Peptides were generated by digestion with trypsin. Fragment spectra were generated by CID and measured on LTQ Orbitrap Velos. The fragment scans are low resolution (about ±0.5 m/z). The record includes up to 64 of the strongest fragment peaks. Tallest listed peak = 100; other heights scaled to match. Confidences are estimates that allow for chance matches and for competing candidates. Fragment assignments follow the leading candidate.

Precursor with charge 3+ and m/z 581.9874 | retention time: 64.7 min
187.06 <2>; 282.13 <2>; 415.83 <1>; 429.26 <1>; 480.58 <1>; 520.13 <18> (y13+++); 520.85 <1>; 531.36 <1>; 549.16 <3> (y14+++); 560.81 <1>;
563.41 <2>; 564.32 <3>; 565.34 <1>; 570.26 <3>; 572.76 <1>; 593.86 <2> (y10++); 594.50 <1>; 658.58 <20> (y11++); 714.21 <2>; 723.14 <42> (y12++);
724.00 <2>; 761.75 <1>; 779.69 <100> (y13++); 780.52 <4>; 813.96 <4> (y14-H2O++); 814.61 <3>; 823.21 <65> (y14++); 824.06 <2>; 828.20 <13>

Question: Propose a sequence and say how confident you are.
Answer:
#1 VSLEENLEIIRDSVK [very strong]

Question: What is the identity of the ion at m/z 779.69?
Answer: At m/z 779.69 the ion is y13++, which denotes the last 13 residues (LEENLEIIRDSVK), charge 2+.

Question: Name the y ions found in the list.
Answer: y10, y11, y12, y13 and y14.

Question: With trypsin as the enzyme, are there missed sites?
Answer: 1 found, after R11.

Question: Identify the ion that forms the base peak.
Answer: The peak at m/z 779.69 is y13++: the last 13 residues (LEENLEIIRDSVK), charge 2+.